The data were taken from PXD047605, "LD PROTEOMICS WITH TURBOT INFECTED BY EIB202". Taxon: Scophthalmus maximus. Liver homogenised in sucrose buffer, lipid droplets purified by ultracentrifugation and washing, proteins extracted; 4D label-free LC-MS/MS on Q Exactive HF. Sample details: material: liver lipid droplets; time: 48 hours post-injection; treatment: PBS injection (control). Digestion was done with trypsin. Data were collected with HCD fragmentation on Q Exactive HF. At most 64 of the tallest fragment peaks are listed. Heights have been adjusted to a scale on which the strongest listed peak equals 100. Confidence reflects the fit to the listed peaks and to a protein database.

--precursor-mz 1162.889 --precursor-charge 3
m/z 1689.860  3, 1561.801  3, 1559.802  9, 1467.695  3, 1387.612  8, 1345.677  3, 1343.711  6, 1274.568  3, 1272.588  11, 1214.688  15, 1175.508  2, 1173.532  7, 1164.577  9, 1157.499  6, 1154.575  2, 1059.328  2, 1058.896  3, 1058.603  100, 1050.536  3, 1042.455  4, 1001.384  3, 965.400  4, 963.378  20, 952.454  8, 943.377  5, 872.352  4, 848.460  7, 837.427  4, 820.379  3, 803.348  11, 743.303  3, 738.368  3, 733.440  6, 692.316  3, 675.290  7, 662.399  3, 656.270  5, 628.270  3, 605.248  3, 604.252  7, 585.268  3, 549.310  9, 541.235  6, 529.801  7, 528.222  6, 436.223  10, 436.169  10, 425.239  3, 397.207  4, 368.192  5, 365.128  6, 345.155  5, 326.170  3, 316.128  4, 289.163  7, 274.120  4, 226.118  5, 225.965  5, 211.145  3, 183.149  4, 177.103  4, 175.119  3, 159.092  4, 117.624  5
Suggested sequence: (cam)-FC(cam)APAAQC(cam)PIVDPQWESEEGVPIDAIIFGGR (highly likely)
Molecular formula: C155H232N40O48S2; Calculated mass: 3485.6384 Da; Bonds covered: 20 of 30; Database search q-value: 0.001; Residues the ladder does not order: F1-C2, P4-A5, P9-I10, P13-E16, S17-E18, G20-V21, P22-I23
What each peak is:
W immonium: 159.092
y1: 175.119
a1: 177.103
internal PI-CO: 183.149
internal PI: 211.145
internal PQ: 226.118
y3: 289.163
internal WE: 316.128
internal PID: 326.170
b2: 365.128
internal PAAQ: 368.192
internal PIDA: 397.207
internal PIVD: 425.239
b3: 436.169
y4: 436.223
internal PAAQC(cam): 528.222
y10++: 529.801
y5: 549.310
b5: 604.252
internal PQWES: 628.270
y6: 662.399
b6: 675.290
y7: 733.440
b7: 803.348
y8: 848.460
b8: 963.378
y19++: 1050.536
y10: 1058.603
b10: 1173.532
y12: 1214.688
b11: 1272.588
y13: 1343.711
b12: 1387.612
y15: 1559.802